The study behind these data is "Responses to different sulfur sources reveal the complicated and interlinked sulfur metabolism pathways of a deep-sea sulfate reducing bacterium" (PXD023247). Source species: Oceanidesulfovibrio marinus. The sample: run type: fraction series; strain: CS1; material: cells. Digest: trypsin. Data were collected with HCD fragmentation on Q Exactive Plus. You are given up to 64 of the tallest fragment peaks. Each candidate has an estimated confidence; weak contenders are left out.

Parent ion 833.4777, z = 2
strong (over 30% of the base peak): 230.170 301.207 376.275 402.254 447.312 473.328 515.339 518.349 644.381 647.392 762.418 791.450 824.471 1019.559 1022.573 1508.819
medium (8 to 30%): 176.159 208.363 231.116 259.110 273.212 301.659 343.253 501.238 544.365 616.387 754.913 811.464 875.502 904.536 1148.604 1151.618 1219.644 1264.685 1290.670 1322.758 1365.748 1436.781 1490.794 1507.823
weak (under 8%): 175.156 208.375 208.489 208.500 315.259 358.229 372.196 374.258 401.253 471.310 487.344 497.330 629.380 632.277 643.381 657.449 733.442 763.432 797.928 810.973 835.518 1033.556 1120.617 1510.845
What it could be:
- [TMT6plex]-ATLEFLDEAAK[TMT6plex]: 0.99
Elemental formula: C70[13C]8H126N14[15N]2O23
Error: +1.1 ppm
Intensity explained: 67%
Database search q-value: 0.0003
Measured neutral mass: 1664.941 Da
Residues whose order the peaks leave open: none
Ion assignments: 230.17 (intact tag) | 273.21 (a1) | 301.21 (b1) | 374.26 (a2) | 376.28 (y1) | 402.25 (b2) | 447.31 (y2) | 487.34 (a3) | 497.33 (b3-H2O) | 515.34 (b3) | 518.35 (y3) | 616.39 (a4) | 629.38 (y4-H2O) | 644.38 (b4) | 647.39 (y4) | 762.42 (y5) | 791.45 (b5) | 824.47 (parent-H2O++) | 875.50 (y6) | 904.54 (b6) | 1019.56 (b7) | 1022.57 (y7) | 1148.60 (b8) | 1151.62 (y8) | 1219.64 (b9) | 1290.67 (b10) | 1365.75 (y10)